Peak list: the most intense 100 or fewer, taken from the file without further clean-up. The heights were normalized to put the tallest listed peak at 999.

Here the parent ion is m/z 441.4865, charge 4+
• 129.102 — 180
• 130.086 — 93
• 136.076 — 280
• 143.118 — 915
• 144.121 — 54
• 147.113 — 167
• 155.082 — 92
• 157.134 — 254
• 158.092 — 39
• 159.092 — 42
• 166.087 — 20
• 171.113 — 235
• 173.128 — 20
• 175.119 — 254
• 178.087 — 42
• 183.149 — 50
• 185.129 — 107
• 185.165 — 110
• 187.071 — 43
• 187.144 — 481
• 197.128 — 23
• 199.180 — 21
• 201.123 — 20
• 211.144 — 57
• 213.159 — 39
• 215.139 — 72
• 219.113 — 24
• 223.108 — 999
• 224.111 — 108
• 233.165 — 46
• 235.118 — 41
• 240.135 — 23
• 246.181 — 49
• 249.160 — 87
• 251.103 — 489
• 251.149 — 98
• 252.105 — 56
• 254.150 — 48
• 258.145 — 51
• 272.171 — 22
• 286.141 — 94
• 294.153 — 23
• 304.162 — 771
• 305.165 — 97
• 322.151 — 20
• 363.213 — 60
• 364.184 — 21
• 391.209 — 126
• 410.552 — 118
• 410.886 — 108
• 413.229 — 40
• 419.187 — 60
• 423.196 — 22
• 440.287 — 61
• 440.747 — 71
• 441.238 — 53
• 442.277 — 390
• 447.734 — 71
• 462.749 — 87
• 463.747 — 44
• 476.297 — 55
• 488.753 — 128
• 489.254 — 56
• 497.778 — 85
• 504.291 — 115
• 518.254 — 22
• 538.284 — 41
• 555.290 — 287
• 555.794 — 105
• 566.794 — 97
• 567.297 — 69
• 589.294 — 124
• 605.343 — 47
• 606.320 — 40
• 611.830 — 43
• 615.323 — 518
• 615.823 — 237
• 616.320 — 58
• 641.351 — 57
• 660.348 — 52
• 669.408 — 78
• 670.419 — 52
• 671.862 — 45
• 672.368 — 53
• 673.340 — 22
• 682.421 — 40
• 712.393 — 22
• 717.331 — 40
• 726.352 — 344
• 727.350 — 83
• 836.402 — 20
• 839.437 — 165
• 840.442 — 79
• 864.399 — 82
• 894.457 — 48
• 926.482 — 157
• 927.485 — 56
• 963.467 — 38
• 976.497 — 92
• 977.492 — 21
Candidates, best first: {"AVSYLPGVHLHAVDER": 0.99}
Formula: C79H123N23O23 | Mass error: +0.4 ppm | Share of listed intensity explained: 65% | Bond coverage: 14 of 15 | Protein match: Glycosyl transferase family protein (MXAN_4616, Q1D3I9) | Location: 72-87 | Neutral mass: 1761.917 Da
Matched peaks: internal-SY-CO at 223.11; a2 at 143.12; y2 at 304.16; y11 2+ at 615.32; internal-SY at 251.10; y6 at 726.35; imm Y at 136.08; y1 at 175.12; y11 2+ isotope at 615.82; b2 at 171.11; y7 at 839.44; y8 2+ at 488.75; internal-PGVH at 391.21; y5 at 589.29; y11 3+ at 410.55; internal-PGVHL at 504.29; internal-SY-CO isotope at 224.11; y11 3+ isotope at 410.89; internal-HL at 251.15; y10 2+ at 566.79; y2 isotope at 305.17; internal-AVD at 286.14; internal-PG at 155.08; y8 at 976.50; b9 2+ at 462.75; y6 isotope at 727.35; y7 isotope at 840.44; y10 2+ isotope at 567.30; y3 at 419.19; y11 2+ 2nd isotope at 616.32; internal-PGVHLH at 641.35; internal-LP at 211.14; y8 2+ isotope at 489.25; internal-SY isotope at 252.11; a2 isotope at 144.12; y12 2+ isotope at 672.37; b3 at 258.15; internal-LP-CO at 183.15; internal-PGV at 254.15; y12 2+ at 671.86; y9 2+ at 538.28; y11-H2O 2+ at 606.32; y1-NH3 at 158.09; b3-H2O at 240.14; internal-GVH at 294.15; internal-HAVD at 423.20; y4 at 518.25; y8 isotope at 977.49; internal-SYL at 364.18

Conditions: Organism: Myxococcus xanthus DK 1622. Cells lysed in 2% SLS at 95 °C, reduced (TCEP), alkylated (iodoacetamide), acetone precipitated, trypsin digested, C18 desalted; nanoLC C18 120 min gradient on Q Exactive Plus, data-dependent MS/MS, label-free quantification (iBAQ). Conditions of this sample: strain: DK1622 derivative. Digestion was done with trypsin.